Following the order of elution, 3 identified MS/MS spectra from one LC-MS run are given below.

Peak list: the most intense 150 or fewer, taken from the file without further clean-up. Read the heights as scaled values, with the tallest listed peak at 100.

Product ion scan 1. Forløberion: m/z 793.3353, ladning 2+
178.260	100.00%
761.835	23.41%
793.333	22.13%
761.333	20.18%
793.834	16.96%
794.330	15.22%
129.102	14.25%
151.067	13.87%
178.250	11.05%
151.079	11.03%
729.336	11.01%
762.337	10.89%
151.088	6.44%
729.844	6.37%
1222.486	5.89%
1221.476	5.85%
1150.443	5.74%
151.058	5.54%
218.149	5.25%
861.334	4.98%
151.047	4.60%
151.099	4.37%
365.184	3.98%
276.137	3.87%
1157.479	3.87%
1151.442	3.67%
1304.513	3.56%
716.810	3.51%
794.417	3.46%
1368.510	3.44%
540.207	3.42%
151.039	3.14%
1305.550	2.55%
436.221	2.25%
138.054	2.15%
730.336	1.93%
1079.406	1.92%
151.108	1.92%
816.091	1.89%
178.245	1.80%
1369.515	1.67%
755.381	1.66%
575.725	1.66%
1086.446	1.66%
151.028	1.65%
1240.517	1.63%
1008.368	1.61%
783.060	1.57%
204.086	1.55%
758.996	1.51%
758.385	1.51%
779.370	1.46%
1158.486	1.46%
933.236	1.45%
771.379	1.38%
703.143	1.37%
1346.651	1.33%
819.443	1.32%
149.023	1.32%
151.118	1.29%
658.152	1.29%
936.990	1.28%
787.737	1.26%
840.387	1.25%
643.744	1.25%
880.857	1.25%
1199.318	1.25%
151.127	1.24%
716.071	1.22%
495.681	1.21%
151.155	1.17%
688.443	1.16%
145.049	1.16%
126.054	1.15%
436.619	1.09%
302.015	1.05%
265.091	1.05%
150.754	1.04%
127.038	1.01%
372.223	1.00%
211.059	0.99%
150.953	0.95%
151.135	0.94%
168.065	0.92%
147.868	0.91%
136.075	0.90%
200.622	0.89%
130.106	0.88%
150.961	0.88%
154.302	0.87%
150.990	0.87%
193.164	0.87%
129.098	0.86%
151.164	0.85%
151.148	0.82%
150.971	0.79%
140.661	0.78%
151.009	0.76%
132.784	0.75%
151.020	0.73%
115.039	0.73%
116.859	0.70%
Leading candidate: [Gln->pyro-Glu]-QAERYDDMASAM[Oxidation]KA
Assignment confidence: 85%
PTMs: cyclisation to pyroglutamate on the N-terminus and oxidation on M12
Monoisotopic mass: 1584.6548 Da
Bonds covered: 4 of 13
Stretches of unproven order: Q1-D7, M8-S10, K13-A14
Marked peaks:
mz,ion
761.835,precursor-CH4SO(2+) iso1
793.333,precursor(2+)
761.333,precursor-CH4SO(2+)
793.834,precursor(2+) iso1
794.330,precursor(2+) iso2
762.337,precursor-CH4SO(2+) iso2
1222.486,b11 iso1
1221.476,b11
1150.443,b10
218.149,y2
861.334,b7
365.184,y3
1151.442,b10 iso1
1304.513,b12-CH4SO
1368.510,b12
436.221,y4
1369.515,b12 iso1
575.725,b10(2+)
372.223,y4-CH4SO
136.075,immonium Y

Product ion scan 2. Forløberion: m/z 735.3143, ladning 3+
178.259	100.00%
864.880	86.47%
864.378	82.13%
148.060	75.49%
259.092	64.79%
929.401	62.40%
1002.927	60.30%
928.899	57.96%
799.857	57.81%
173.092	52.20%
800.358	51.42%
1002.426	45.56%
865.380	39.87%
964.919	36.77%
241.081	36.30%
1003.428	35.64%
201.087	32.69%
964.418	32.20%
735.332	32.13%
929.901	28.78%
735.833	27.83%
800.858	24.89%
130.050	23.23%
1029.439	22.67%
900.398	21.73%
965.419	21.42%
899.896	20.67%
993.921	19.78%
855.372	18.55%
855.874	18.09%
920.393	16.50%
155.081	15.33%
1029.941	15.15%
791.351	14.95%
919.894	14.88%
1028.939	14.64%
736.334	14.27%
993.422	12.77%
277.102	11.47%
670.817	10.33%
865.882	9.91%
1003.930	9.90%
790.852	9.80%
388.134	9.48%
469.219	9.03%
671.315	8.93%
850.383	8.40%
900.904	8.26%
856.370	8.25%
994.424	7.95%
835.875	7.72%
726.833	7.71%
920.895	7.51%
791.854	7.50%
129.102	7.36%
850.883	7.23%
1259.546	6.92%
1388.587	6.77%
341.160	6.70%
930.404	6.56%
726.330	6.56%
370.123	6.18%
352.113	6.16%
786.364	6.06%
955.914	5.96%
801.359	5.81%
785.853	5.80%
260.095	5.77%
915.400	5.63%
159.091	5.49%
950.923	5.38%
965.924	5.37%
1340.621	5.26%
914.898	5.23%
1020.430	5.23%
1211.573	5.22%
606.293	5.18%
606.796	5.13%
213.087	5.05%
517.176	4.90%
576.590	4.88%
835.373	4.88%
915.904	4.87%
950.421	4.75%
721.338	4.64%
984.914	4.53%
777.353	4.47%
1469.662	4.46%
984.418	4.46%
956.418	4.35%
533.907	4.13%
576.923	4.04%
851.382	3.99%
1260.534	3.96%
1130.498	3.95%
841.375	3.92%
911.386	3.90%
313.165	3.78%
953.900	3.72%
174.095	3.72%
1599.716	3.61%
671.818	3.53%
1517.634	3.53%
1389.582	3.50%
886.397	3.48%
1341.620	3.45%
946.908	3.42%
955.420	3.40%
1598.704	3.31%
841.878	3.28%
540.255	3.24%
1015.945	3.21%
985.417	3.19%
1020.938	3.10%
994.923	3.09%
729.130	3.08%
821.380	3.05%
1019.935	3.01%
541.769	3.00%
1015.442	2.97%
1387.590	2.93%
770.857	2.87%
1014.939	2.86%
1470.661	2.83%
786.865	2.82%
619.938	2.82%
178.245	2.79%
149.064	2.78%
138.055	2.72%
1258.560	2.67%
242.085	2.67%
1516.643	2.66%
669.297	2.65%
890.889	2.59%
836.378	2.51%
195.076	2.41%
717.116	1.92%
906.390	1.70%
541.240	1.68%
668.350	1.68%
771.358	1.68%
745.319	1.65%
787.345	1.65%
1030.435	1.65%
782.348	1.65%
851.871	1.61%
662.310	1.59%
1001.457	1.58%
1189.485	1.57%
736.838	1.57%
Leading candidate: PGWQAKREEEEEEEEEAE
Assignment confidence: 99%
PTMs: none
Monoisotopic mass: 2202.9189 Da
Bonds covered: 14 of 17
Stretches of unproven order: P1-G2, R7-E9
Marked peaks:
mz,ion
864.880,b14(2+) iso1
864.378,b14(2+)
148.060,y1
259.092,internal-EE
929.401,b15(2+) iso1
928.899,b15(2+)
799.857,b13(2+)
800.358,b13(2+) iso1
865.380,b14(2+) iso2
241.081,internal-EE-H2O
201.087,y2-H2O
929.901,b15(2+) iso2
800.858,b13(2+) iso2
130.050,y1-H2O
1029.439,b17(2+) iso1
993.921,b16(2+) iso1
855.372,b14-H2O(2+)
855.874,b14-H2O(2+) iso1
920.393,b15-H2O(2+) iso1
155.081,b2
1029.941,b17(2+) iso2
791.351,b13-NH3(2+)
919.894,b15-H2O(2+)
1028.939,b17(2+)
993.422,b16(2+)
670.817,b11(2+)
865.882,b14(2+) iso3
790.852,b13-H2O(2+)
388.134,internal-EEE
469.219,b4
671.315,b11(2+) iso1
856.370,b14-H2O(2+) iso2
994.424,b16(2+) iso2
726.833,b12-H2O(2+) iso1
920.895,b15-H2O(2+) iso2
791.854,b13-NH3(2+) iso1
341.160,b3
930.404,b15(2+) iso3
726.330,b12-H2O(2+)
370.123,internal-EEE-H2O
801.359,b13(2+) iso3
260.095,internal-EE iso1
159.091,immonium W
1340.621,b11
1020.430,b17-NH3(2+)
1211.573,b10
606.293,b10(2+)
606.796,b10(2+) iso1
517.176,internal-EEEE
984.914,b16-H2O(2+) iso1
1469.662,b12
984.418,b16-H2O(2+)
313.165,a3
1599.716,b13 iso1
671.818,b11(2+) iso2
1341.620,b11 iso1
1598.704,b13
540.255,b5
985.417,b16-H2O(2+) iso2
1020.938,b17-NH3(2+) iso1
994.923,b16(2+) iso3
1019.935,b17-H2O(2+)
541.769,b9(2+)
1470.661,b12 iso1
149.064,y1 iso1
242.085,internal-EE-H2O iso1
668.350,b6
1030.435,b17(2+) iso3

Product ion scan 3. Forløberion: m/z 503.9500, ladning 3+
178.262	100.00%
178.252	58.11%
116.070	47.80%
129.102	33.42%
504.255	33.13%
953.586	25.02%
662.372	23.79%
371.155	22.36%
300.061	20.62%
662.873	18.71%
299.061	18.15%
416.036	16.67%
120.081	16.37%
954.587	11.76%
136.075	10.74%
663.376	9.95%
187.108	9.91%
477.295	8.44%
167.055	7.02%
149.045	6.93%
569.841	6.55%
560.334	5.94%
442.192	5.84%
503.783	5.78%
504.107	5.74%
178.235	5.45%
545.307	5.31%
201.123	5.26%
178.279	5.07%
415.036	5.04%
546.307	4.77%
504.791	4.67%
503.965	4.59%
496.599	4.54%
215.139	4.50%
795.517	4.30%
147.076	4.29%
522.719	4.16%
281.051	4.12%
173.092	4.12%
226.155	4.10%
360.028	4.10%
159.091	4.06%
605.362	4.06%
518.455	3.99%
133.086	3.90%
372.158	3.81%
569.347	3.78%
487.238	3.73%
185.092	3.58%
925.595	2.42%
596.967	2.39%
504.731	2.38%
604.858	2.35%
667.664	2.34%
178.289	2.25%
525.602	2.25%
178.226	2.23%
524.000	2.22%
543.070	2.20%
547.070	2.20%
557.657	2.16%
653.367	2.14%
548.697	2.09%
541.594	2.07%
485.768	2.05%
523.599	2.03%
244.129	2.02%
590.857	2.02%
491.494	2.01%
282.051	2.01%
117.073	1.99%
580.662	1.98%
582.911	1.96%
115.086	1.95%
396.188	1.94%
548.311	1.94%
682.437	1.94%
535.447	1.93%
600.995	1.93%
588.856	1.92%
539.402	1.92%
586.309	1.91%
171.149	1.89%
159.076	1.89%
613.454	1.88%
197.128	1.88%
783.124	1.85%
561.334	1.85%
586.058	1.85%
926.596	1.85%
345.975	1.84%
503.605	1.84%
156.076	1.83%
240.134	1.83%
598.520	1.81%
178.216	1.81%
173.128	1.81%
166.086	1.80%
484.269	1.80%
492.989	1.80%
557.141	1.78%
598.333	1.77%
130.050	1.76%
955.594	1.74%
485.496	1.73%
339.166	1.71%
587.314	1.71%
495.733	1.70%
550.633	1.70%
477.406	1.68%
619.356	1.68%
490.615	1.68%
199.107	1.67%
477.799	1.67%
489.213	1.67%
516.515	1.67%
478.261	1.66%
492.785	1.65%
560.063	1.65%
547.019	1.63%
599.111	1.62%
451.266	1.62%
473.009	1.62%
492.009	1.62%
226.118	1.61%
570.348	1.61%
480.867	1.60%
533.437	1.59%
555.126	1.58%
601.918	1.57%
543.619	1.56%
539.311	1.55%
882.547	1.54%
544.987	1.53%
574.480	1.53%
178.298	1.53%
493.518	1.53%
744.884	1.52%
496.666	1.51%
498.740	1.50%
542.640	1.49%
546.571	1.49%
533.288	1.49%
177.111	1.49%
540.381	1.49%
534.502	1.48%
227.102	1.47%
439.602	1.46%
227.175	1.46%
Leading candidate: GGAKRVIISAPSADAP
Assignment confidence: 90%
PTMs: none
Monoisotopic mass: 1508.8311 Da
Bonds covered: 8 of 15
Stretches of unproven order: G1-V6, P11-A13
Marked peaks:
mz,ion
116.070,y1
953.586,b10
662.372,b14(2+)
371.155,internal-PSAD
662.873,b14(2+) iso1
954.587,b10 iso1
663.376,b14(2+) iso2
187.108,y2
477.295,b10(2+)
560.334,b12-H2O(2+)
442.192,y5-H2O
795.517,b8
372.158,internal-PSAD iso1
569.347,b6
925.595,a10
604.858,b13(2+)
653.367,b14-H2O(2+)
117.073,y1 iso1
682.437,b7
926.596,a10 iso1
955.594,b10 iso2
477.799,b10(2+) iso1
570.348,b6 iso1
882.547,b9

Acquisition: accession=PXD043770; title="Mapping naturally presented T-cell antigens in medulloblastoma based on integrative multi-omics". Source organism: Homo sapiens. Sample details: material: brain tumor tissue; clinical group: medulloblastoma; extract: HLA class II immunoprecipitation (Tü39 and L243). Protease digestion: not performed. Fragmentation was carried out by HCD, with Orbitrap Fusion Lumos as the instrument.